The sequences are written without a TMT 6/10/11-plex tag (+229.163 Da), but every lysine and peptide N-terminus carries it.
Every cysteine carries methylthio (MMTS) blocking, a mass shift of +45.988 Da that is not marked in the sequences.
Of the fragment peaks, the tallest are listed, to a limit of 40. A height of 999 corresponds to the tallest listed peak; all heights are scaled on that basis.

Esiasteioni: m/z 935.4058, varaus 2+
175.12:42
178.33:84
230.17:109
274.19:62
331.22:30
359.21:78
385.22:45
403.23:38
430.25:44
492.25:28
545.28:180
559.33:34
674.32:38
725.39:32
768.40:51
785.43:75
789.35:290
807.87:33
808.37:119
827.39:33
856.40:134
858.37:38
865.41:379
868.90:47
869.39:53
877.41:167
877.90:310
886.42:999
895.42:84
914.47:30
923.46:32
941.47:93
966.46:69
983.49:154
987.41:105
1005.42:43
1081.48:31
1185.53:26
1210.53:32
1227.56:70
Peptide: EADEDS(+79.97)EPEREVR
Estimated confidence: 99%
Elemental formula: C69[13C]4H118N20[15N]O34P; Calculated mass: 1868.7992 Da; Share of listed intensity explained: 59%; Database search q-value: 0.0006; Protein match: Ubiquitin carboxyl-terminal hydrolase 39 (Usp39, Q3TIX9); Location: 76-88; Taxon: Mus musculus; Neutral mass: 1868.797 Da
Marked peaks:
y1: 175.12
intact tag: 230.17
y2: 274.19
a1: 331.22
b1: 359.21
y3-H2O: 385.22
y3: 403.23
b2: 430.25
y8-H3PO4^2: 492.25
b3: 545.28
y4: 559.33
b4: 674.32
y6-NH3: 768.40
y6: 785.43
b5: 789.35
b6-H3PO4: 858.37
prec-H3PO4^2: 886.42
y7: 914.47
y8-H3PO4: 983.49
b7-H3PO4: 987.41
y10-H3PO4: 1227.56

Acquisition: Sample source (organism): Mus musculus. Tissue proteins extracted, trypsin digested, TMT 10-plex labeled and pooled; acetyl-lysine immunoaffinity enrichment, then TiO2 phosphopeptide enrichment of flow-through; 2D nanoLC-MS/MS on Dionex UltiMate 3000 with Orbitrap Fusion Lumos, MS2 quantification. The peptides result from digestion with trypsin. Data were collected on Orbitrap Fusion Lumos.